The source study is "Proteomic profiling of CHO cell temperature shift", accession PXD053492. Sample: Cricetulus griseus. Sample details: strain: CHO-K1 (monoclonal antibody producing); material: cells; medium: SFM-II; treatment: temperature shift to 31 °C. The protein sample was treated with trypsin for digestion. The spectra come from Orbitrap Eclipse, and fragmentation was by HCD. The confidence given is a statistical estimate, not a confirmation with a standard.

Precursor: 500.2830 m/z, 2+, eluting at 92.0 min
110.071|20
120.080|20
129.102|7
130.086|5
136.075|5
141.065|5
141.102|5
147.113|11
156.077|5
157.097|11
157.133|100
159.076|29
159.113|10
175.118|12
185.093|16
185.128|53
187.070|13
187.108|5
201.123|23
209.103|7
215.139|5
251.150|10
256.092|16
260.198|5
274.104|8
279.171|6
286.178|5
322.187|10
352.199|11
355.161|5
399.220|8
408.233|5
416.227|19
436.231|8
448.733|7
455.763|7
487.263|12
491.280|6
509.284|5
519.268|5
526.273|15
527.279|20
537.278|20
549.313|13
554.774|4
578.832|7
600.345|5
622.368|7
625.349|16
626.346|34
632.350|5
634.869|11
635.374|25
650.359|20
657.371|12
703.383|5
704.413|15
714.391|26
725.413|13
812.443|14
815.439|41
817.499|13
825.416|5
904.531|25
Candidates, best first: {"ALTGGIAHLF": "very high, 99%"}
Mods: none | Precursor mass error: -3.5 ppm | Bond coverage: 7 of 9 | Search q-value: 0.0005 | Neutral mass: 998.551 Da | Specificity: one end was not made by the enzyme | Order not shown by the fragments: A1-L2, L9-F10
Labelled peaks: Imm-H at 110.071 | Imm-F at 120.080 | a2 at 157.133 | b2 at 185.128 | y2 at 279.171 | b3 at 286.178 | internal IAH at 322.187 | b8-H2O++ at 352.199 | y8-H2O++ at 399.220 | y3 at 416.227 | y9-H2O++ at 455.763 | y4 at 487.263 | prec-H2O++ at 491.280 | y5 at 600.345 | y6 at 657.371 | b8-H2O at 703.383 | y7 at 714.391 | y8 at 815.439